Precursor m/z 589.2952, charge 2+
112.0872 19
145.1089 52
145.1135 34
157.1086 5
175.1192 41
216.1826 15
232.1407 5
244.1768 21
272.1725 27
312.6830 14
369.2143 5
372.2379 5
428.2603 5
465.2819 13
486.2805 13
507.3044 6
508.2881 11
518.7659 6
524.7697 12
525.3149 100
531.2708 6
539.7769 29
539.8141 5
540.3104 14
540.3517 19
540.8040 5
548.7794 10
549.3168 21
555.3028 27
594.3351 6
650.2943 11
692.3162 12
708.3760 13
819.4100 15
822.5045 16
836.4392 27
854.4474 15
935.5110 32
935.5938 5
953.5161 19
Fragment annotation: 175.1192 is y(1) +R, 232.1407 is y(2) +G, 428.2603 is y(4) +PV, 525.3149 is y(5) +P, 692.3162 is y(6) +S(+79.97), 244.1768 is b(1) +(+144.10)-V, 372.2379 is b(2) +Q, 486.2805 is b(3) +N, 157.1086 is y(1)-H2O, 508.2881 is y(5)-NH3, 594.3351 is y(6)-H3PO4, 708.3760 is y(7)-H3PO4, 836.4392 is y(8)-H3PO4, 555.3028 is b(4)-H3PO4, 216.1826 is a(1), 540.3104 is parent-H3PO4 2+, 112.0872 is R-NH3 immonium, 145.1089 is cleaved tag
Proposed peptides:
1. (+144.10)-VQNS(+79.97)PPVGR [0.99]
Calculated mass: 1176.5774 Da
Neutral mass: 1176.576 Da

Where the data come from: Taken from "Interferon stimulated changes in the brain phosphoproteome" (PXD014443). Source organism: Mus musculus. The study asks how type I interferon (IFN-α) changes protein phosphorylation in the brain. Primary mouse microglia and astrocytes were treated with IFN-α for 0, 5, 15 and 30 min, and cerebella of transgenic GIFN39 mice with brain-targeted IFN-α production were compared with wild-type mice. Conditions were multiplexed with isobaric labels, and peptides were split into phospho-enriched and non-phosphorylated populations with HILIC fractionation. Recorded for this sample: material: primary astrocytes; extract: singly phosphorylated peptides; fraction: 2. Proteins were subjected to digestion with trypsin. MS instrument: Q Exactive.